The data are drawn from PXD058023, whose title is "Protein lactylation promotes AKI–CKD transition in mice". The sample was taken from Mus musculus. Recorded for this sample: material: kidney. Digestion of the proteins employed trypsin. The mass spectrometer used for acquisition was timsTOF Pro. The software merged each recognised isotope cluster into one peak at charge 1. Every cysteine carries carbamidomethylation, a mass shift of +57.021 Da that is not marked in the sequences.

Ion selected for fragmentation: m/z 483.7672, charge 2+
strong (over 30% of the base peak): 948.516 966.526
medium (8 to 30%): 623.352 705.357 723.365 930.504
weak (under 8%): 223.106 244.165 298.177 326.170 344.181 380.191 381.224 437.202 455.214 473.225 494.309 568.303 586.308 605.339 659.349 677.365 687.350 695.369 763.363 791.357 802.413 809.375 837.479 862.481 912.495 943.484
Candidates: {"EK[hydroxyisobutyryl]ELHPK": "85%", "something else": "15%"}
Modified residues: hydroxyisobutyrylation on K2
Formula: C43H71N11O14
Calculated mass: 965.5182 Da
Error: +1.7 ppm
Share of listed intensity explained: 64%
Backbone bonds with an ion: 5 of 6
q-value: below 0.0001
Organism: Mus musculus
Annotated peaks: 244.165 y2, 326.170 b2-H2O, 344.181 b2, 380.191 int(ELH), 381.224 y3, 455.214 b3-H2O, 473.225 b3, 494.309 y4, 586.308 b4, 605.339 y5-H2O, 623.352 y5, 695.369 a5, 705.357 b5-H2O, 723.365 b5, 802.413 b6-H2O, 837.479 y6, 966.526 p